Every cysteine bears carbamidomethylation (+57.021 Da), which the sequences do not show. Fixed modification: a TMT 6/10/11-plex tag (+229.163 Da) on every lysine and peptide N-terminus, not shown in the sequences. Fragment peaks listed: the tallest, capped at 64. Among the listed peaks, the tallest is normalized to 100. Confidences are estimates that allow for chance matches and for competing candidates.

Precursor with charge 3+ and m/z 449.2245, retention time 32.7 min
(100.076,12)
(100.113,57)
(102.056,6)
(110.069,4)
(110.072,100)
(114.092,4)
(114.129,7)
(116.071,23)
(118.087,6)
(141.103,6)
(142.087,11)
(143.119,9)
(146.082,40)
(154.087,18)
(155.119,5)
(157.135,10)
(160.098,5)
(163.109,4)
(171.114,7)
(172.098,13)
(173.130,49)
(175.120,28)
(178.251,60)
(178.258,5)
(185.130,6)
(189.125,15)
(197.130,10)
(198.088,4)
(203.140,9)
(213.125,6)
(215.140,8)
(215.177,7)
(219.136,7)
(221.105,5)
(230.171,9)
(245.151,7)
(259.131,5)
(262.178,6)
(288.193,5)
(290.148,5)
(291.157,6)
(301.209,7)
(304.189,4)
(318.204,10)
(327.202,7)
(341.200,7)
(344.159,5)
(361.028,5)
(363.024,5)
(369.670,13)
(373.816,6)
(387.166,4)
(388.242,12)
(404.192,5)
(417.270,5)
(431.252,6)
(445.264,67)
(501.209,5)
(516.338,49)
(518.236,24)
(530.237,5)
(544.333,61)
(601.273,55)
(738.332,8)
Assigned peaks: 110.072 (immonium H), 175.120 (y1), 230.171 (tag ion), 290.148 (y2), 301.209 (b1), 341.200 (b5^2), 387.166 (y3-NH3), 388.242 (b2), 404.192 (y3), 417.270 (a3), 445.264 (b3), 501.209 (y4-NH3), 516.338 (a4), 518.236 (y4), 544.333 (b4), 601.273 (y5-CH4SO), 738.332 (y6-CH4SO)
Putative peptide: ASGVHM[Oxidation]NNDR (0.99)
Modified residues: oxidation on M6
Molecular formula: C50[13C]4H89N18[15N]O19S
Calculated monoisotopic mass: 1344.6407 Da
Explained intensity: 46%
Bond coverage: 9 of 9
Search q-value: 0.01
Protein: ABC transporter related (Dhaf_2830, B8FXD5)

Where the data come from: Source species: Desulfitobacterium hafniense DCB-2. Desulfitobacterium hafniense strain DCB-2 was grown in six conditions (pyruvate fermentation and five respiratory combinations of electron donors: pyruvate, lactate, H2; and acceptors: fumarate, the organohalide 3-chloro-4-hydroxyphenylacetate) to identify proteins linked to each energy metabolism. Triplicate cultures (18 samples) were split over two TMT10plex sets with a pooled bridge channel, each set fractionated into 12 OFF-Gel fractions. Sample conditions: strain: DCB-2; material: cells; extract: OFF-Gel peptide fraction; fraction: 11. Digestion of the proteins employed trypsin. Spectra from Orbitrap Fusion Lumos, fragmentation method HCD.